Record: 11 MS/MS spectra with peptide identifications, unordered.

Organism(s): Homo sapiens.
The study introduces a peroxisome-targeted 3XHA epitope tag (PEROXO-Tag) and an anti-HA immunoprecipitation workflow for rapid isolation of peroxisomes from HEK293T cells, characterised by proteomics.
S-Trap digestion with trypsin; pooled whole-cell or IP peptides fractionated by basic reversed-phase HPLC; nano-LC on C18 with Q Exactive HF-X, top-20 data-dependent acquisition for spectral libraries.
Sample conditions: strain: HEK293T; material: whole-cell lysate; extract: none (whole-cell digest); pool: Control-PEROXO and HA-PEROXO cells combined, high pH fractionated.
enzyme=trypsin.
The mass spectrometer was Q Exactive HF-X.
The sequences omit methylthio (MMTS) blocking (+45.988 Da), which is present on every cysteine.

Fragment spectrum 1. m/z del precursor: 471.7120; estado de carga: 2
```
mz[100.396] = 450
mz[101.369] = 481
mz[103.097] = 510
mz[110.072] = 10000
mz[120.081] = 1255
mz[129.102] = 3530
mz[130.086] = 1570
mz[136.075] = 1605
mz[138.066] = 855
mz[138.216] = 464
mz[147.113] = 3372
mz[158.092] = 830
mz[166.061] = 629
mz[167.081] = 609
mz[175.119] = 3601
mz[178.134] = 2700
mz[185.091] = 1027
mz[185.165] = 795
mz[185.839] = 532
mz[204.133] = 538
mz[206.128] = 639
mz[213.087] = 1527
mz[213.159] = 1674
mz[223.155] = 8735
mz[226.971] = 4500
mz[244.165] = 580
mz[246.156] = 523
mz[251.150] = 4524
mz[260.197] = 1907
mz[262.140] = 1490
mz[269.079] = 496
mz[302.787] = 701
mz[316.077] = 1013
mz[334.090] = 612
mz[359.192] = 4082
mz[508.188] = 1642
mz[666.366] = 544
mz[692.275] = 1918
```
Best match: HLPSCPDK, high
Mods: only the fixed ones
Intensity explained: 63%
Species: Homo sapiens
Ion assignments: imm. H = 110.072 | y1-H2O = 129.102 | y1-NH3 = 130.086 | y1 = 147.113 | PS-H2O internal = 167.081 | PS internal = 185.091 | PD internal = 213.087 | a2 = 223.155 | b2 = 251.150 | y2 = 262.140 | PSC-H2O internal = 316.077 | PSC internal = 334.090 | y3 = 359.192 | y4 = 508.188 | y6 = 692.275

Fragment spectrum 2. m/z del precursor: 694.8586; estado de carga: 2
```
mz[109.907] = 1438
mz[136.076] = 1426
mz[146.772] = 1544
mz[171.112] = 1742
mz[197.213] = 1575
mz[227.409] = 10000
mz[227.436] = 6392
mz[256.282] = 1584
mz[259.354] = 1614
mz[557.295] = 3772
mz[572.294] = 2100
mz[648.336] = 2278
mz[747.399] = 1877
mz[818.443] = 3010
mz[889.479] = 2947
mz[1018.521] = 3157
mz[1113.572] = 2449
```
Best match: IGEAEAAVIEAMGK, fairly high
Mods: none
Intensity explained: 31%
Species: Homo sapiens
Ion assignments: b2 = 171.112 | y6 = 648.336 | y7 = 747.399 | y8 = 818.443 | y9 = 889.479 | y10 = 1018.521

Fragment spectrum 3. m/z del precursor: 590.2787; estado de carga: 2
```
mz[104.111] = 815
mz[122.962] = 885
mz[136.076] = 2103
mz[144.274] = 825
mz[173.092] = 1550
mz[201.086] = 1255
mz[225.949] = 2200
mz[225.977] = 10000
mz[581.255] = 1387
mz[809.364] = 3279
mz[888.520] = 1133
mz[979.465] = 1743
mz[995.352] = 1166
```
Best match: AEGLDLASCVR, fairly high
Mods: only the fixed ones
Intensity explained: 33%
Species: Homo sapiens
Ion assignments: a2 = 173.092 | b2 = 201.086 | y5 = 581.255 | y7 = 809.364 | y9 = 979.465

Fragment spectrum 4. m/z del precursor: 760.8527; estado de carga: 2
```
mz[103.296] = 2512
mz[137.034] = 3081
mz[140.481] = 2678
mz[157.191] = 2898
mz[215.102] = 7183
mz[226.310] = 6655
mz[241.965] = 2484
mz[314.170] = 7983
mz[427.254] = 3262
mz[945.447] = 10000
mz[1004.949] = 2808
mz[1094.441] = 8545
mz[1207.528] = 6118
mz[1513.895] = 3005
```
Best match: DVVICPDASLEDAK, fairly high
Mods: only the fixed ones
Intensity explained: 62%
Species: Homo sapiens
Ion assignments: b2 = 215.102 | b3 = 314.170 | b4 = 427.254 | y9 = 945.447 | y10 = 1094.441 | y11 = 1207.528

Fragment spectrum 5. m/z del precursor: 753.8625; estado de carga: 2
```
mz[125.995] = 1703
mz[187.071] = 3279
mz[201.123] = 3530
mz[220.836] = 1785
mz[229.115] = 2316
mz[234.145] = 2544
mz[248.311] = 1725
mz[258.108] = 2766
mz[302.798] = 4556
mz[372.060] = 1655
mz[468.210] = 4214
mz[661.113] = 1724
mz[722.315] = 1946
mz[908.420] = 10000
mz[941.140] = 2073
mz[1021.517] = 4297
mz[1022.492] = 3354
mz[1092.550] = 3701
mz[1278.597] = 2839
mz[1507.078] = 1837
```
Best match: EVGEAICTDPLVSK, fairly high
Mods: only the fixed ones
Intensity explained: 64%
Species: Homo sapiens
Ion assignments: GE internal = 187.071 | a2 = 201.123 | b2 = 229.115 | y2 = 234.145 | GEA internal = 258.108 | b5-H2O = 468.210 | y8 = 908.420 | y9 = 1021.517 | y10 = 1092.550 | y12 = 1278.597

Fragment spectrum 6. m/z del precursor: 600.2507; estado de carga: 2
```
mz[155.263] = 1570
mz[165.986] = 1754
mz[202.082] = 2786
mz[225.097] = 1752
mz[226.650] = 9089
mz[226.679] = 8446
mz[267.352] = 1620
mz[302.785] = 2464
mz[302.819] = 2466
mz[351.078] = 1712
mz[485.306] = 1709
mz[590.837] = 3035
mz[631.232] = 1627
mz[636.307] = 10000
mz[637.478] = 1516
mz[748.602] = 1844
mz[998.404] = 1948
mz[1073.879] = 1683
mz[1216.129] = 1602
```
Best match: NSCNVGGGGGGFK, fairly high
Mods: only the fixed ones
Intensity explained: 28%
Species: Homo sapiens
Ion assignments: b2 = 202.082 | b3 = 351.078 | y8 = 636.307 | y11 = 998.404

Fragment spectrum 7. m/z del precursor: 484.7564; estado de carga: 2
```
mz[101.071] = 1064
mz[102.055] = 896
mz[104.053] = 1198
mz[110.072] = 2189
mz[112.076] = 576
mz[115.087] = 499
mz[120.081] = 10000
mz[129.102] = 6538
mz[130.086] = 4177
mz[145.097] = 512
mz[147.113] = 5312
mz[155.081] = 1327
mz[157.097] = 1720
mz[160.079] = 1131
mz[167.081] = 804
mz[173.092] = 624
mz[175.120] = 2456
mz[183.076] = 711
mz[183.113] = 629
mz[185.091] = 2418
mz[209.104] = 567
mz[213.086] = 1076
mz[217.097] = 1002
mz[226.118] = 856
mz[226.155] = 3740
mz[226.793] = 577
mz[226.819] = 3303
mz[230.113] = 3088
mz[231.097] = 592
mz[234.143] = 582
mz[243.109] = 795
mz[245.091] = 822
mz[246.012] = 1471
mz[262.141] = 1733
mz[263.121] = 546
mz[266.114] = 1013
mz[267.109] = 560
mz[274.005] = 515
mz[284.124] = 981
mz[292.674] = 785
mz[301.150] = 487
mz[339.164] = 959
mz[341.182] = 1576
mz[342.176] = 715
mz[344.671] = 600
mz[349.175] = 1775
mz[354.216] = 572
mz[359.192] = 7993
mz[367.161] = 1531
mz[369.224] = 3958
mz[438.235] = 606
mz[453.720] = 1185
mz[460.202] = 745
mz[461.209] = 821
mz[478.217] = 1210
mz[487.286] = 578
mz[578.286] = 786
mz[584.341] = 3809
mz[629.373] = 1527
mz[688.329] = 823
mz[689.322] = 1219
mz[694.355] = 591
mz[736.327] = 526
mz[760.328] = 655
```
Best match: [Gln->pyro-Glu]-QATTPKPDK, high
Mods: cyclisation to pyroglutamate on the N-terminus
Intensity explained: 38%
Species: Homo sapiens
Ion assignments: imm. Q = 101.071 | y1-H2O = 129.102 | y1-NH3 = 130.086 | y1 = 147.113 | a2 = 155.081 | b2 = 183.076 | y2 = 262.141 | b3-H2O = 266.114 | b3 = 284.124 | y5^2 = 292.674 | y3-H2O = 341.182 | y3 = 359.192 | b4-H2O = 367.161 | PKPD internal = 438.235 | y4 = 487.286 | y5 = 584.341

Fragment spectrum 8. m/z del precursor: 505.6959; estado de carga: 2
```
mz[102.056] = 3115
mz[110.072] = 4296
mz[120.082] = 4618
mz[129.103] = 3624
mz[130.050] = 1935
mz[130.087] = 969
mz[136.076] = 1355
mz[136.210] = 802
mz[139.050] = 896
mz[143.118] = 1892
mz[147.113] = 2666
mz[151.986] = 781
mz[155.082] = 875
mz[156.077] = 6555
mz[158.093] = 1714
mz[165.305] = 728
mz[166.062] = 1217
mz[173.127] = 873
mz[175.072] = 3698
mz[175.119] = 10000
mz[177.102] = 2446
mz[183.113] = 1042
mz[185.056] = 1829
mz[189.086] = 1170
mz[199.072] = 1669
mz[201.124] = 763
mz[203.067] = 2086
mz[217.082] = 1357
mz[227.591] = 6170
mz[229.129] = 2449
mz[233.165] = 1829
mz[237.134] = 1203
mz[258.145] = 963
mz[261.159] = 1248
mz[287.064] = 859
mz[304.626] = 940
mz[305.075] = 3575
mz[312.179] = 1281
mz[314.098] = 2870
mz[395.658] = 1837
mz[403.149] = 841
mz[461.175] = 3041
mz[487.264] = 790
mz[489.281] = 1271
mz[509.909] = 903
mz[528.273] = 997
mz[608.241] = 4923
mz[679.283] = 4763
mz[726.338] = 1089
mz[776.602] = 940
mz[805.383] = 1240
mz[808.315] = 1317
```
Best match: DSEAFCHR, high
Mods: only the fixed ones
Intensity explained: 52%
Species: Homo sapiens
Ion assignments: imm. E = 102.056 | imm. H = 110.072 | imm. F = 120.082 | y1-NH3 = 158.093 | a2 = 175.072 | y1 = 175.119 | b2-H2O = 185.056 | SE-CO internal = 189.086 | SE-H2O internal = 199.072 | b2 = 203.067 | SE internal = 217.082 | CH internal = 287.064 | y4^2 = 304.626 | y2 = 312.179 | b3-H2O = 314.098 | y6-H2O^2 = 395.658 | b4 = 403.149 | y3 = 461.175 | y4 = 608.241 | y5 = 679.283 | y6 = 808.315

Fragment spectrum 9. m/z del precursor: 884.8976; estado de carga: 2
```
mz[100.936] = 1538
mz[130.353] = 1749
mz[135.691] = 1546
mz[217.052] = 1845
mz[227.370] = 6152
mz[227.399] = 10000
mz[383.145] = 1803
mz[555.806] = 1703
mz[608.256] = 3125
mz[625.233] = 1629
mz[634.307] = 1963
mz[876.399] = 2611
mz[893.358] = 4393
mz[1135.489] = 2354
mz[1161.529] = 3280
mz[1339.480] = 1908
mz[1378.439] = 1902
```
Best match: LYLDELEGGGNPGASCK, fairly high
Mods: only the fixed ones
Intensity explained: 39%
Species: Homo sapiens
Ion assignments: y3 = 383.145 | y6 = 608.256 | b5 = 634.307 | parent-NH3^2 = 876.399 | y10 = 893.358 | y12 = 1135.489 | b11 = 1161.529

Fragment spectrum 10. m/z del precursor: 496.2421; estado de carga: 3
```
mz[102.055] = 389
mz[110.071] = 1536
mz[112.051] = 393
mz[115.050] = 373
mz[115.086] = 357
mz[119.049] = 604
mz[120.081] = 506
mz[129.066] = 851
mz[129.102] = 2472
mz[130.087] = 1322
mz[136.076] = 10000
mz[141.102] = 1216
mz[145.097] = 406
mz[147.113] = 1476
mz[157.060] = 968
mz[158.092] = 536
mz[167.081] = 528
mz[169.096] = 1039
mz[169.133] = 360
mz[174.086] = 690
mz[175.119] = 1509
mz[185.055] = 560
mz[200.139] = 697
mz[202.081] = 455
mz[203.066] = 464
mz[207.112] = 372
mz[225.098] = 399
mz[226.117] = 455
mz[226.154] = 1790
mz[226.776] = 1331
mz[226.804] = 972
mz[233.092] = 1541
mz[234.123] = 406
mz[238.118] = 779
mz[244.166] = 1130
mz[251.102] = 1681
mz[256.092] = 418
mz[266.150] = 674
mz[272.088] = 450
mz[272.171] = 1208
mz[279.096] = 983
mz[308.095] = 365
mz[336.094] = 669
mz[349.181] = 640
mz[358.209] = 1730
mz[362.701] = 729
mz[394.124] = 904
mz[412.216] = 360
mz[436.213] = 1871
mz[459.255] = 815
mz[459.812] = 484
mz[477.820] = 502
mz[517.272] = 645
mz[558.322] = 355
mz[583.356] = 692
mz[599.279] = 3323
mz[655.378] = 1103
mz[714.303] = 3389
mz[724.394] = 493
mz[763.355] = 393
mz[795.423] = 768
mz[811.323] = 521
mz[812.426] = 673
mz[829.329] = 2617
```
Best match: NSSDSAIDNPKPNK, fairly high
Mods: none
Intensity explained: 15%
Species: Homo sapiens
Ion assignments: y1-H2O = 129.102 | y1-NH3 = 130.087 | y1 = 147.113 | a2 = 174.086 | b2-NH3 = 185.055 | b2 = 202.081 | b3-NH3 = 272.088 | y3 = 358.209 | y5 = 583.356 | y7 = 812.426

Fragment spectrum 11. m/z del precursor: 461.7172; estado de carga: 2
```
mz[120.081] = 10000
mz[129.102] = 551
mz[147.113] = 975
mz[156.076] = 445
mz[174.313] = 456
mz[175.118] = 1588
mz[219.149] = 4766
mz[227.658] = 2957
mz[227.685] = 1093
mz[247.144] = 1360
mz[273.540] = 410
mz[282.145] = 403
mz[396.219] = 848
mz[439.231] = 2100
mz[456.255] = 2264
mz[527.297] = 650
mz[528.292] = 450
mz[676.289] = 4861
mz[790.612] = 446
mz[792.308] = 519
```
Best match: FVCAPPSR, high
Mods: only the fixed ones
Intensity explained: 75%
Species: Homo sapiens
Ion assignments: imm. F = 120.081 | y1 = 175.118 | a2 = 219.149 | b2 = 247.144 | PPS internal = 282.145 | y4-NH3 = 439.231 | y4 = 456.255 | y5 = 527.297 | y6 = 676.289